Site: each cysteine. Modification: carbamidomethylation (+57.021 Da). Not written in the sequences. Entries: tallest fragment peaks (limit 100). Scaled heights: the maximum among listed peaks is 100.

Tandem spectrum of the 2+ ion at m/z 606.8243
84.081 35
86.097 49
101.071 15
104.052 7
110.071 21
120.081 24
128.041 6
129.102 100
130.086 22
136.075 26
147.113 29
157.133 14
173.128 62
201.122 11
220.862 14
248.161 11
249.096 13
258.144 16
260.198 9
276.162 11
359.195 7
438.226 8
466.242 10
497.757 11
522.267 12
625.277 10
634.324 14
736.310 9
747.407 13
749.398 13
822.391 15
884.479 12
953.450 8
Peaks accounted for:
  147.11 y1 +K
  260.20 y2 +L
  634.32 y5 +ENM
  747.41 y6 +I
  201.12 b2 +SI
  466.24 b4 +QH
  953.45 b8
  129.10 y1-H2O
  130.09 y1-NH3
  497.76 y8-H2O²⁺
  173.13 a2
  84.08 Imm-K-NH3
  86.10 Imm-L/I
  101.07 Imm-Q
  104.05 Imm-M
  110.07 Imm-H
Sequence: SIQHIENMLK 0.99
PTMs: none | Elemental formula: C52H89N15O16S | Calculated monoisotopic mass: 1211.6332 Da | Mass error: +0.7 ppm | Cleavages seen: 5 of 9 | Organism: Streptococcus pneumoniae

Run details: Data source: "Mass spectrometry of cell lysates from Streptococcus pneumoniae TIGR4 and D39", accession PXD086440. The study's record names Streptococcus pneumoniae TIGR4 and Streptococcus pneumoniae D39. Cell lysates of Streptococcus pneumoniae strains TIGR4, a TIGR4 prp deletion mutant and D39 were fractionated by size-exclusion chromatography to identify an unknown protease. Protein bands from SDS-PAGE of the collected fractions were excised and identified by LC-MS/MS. The enzyme used for digestion was trypsin. These spectra were measured on Q Exactive HF.